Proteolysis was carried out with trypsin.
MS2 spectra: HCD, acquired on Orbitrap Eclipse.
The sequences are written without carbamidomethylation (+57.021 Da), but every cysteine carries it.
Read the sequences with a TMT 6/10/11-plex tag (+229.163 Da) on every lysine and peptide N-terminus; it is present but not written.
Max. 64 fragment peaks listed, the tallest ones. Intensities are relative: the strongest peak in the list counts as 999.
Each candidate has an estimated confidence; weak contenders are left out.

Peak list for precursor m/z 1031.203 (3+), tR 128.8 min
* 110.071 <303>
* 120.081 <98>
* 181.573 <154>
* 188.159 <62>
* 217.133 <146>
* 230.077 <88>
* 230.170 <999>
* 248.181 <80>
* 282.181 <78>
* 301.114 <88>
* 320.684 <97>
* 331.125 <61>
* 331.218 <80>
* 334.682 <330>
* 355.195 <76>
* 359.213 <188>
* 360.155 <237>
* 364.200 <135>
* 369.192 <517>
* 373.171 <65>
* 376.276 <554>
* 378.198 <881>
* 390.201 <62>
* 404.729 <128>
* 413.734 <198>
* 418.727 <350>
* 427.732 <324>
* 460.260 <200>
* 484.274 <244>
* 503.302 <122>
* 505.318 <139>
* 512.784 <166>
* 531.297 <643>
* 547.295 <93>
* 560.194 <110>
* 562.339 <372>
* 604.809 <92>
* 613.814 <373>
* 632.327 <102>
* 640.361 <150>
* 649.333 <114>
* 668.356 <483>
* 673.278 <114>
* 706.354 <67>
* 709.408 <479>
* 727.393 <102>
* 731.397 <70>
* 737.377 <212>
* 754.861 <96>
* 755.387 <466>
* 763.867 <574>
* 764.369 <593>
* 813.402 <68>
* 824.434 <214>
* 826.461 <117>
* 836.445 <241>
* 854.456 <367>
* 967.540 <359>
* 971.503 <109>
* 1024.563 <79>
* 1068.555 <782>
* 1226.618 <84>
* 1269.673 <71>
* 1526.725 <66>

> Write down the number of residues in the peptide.
The peptide is 25 residues long.

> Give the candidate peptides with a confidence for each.
1. ETAHSVLGSDANDVVVTVPFDFGEK: 0.99

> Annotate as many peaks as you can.
110.071 is H immonium, 120.081 is F immonium, 230.077 is int(ND), 230.170 is intact tag, 301.114 is int(DAN), 331.125 is int(GSDA), 331.218 is a1, 334.682 is b4(2+), 359.213 is b1, 360.155 is int(PFD), 369.192 is b5-18(2+), 373.171 is int(LGSD), 376.276 is y1, 378.198 is b5(2+), 418.727 is b6-18(2+), 427.732 is b6(2+), 460.260 is b2, 484.274 is b7(2+), 503.302 is a3, 505.318 is y2, 512.784 is b8(2+), 531.297 is b3, 547.295 is b9-18(2+), 562.339 is y3, 604.809 is b10-18(2+), 613.814 is b10(2+), 640.361 is a4, 649.333 is b11(2+), 668.356 is b4, 706.354 is b12(2+), 709.408 is y4, 727.393 is a5, 737.377 is b5-18, 754.861 is b13-18(2+), 755.387 is b5, 763.867 is b13(2+), 764.369 is b13(2+) M+1, 813.402 is b14(2+), 824.434 is y5, 826.461 is a6, 836.445 is b6-18, 854.456 is b6, 967.540 is b7, 971.503 is y6, 1024.563 is b8, 1068.555 is y7, 1226.618 is b10, 1526.725 is b13

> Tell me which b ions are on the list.
b1, b2, b3, b4, b5, b6, b7, b8, b10, b11, b12, b13 and b14.

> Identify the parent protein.
Heat shock 70 kDa protein 14 (Hspa14, Q99M31), residues 126 to 150.

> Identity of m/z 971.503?
It is y6 at m/z 971.503: the last 6 residues (FDFGEK), charge 1+.